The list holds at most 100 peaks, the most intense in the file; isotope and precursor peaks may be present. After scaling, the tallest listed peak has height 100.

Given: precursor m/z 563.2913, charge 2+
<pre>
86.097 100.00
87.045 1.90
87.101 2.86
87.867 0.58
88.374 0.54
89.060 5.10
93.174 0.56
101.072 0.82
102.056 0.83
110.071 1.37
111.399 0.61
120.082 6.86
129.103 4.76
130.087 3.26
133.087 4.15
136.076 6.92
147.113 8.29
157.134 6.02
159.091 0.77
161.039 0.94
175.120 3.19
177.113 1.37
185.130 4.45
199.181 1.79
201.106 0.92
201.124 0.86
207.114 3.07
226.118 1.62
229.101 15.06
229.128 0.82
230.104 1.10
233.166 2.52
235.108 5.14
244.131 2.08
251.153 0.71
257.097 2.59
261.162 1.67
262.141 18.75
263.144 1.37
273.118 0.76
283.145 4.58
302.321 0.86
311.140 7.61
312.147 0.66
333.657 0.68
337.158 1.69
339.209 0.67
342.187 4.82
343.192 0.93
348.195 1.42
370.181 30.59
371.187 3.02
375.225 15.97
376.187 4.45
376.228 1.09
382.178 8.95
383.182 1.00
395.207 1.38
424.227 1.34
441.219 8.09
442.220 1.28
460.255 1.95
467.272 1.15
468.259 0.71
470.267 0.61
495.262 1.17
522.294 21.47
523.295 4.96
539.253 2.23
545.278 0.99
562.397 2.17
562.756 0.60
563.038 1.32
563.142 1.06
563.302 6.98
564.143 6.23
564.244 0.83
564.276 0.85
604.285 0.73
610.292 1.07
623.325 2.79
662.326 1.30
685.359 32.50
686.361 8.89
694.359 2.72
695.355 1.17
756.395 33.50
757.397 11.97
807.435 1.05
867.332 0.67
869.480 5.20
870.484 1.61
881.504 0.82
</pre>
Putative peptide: C(pyrocam)LLAYFLDK 75%
Neutral mass: 1124.568 Da
Ion assignments: Imm-L/I at 86.10; y6 at 756.40; y5 at 685.36; b3 at 370.18; y4 at 522.29; y2 at 262.14; y3 at 375.23; a2 at 229.10; y6+i at 757.40; internal-AYF at 382.18; y5+i at 686.36; y1 at 147.11; b4 at 441.22; internal-YF at 311.14; Imm-Y at 136.08; Imm-F at 120.08; internal-LA-CO at 157.13; y7 at 869.48; internal-AY at 235.11; y4+i at 523.30; a3 at 342.19; y1-H2O at 129.10; internal-YF-CO at 283.15; internal-LA at 185.13; internal-FLD at 376.19; y1-NH3 at 130.09; internal-AY-CO at 207.11; b3+i at 371.19; Imm-L/I+i at 87.10; b2 at 257.10; internal-FL-CO at 233.17; internal-YFLD at 539.25; y2-H2O at 244.13; internal-FL at 261.16; y7+i at 870.48; internal-LAY at 348.20; y2+i at 263.14; internal-YFL at 424.23; b4+i at 442.22; internal-LAYF at 495.26; a2+i at 230.10; y3+i at 376.23; internal-AYF+i at 383.18; a3+i at 343.19; b5 at 604.29; internal-YF+i at 312.15

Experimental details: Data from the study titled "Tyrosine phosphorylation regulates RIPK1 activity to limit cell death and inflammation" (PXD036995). Organism: Homo sapiens. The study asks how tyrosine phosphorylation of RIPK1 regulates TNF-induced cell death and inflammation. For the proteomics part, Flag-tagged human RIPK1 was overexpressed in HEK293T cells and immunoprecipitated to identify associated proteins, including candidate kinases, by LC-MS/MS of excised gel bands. Recorded for this sample: strain: HEK293T; material: cells; genotype: overexpression of Flag-tagged human RIPK1; treatment: anti-Flag pull-down of Flag-RIPK1; extract: anti-Flag immunoprecipitate, in-gel tryptic digest. For digestion, trypsin was used. These are HCD spectra acquired on Orbitrap Fusion.